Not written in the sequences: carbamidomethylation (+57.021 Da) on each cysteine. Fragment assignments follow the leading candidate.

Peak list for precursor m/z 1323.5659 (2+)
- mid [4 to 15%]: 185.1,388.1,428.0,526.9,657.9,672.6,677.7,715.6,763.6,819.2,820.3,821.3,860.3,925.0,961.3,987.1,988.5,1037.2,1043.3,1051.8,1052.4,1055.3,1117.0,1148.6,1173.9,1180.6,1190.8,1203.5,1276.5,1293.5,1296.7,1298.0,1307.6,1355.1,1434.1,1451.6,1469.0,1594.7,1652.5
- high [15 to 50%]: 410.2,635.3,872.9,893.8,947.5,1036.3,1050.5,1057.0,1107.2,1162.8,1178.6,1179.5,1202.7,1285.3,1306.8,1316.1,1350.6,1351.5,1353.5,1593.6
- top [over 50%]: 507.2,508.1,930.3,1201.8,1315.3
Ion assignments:
185.1 → y1
410.2 → y3
507.2 → y4
635.3 → y5
820.3 → y7
1178.6 → y10
1293.5 → y11
1350.6 → y12
987.1 → y17++
1201.8 → y21++
1353.5 → b12
1036.3 → b9-H2O
388.1 → a4
1037.2 → b9-H2O isotope
1179.5 → y10 isotope
1351.5 → y12 isotope
Top hit: EDGNEEDK(+8.01)ENQGDETQGQQPPQR(+10.01) 99%
Mass error: -0.8 ppm; Explained intensity: 31%; Bond coverage: 10 of 22; Precursor neutral mass: 2645.117 Da

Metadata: The sample was prepared from Homo sapiens. Recorded on Orbitrap Fusion. The fragment scans are low resolution (about ±0.5 m/z).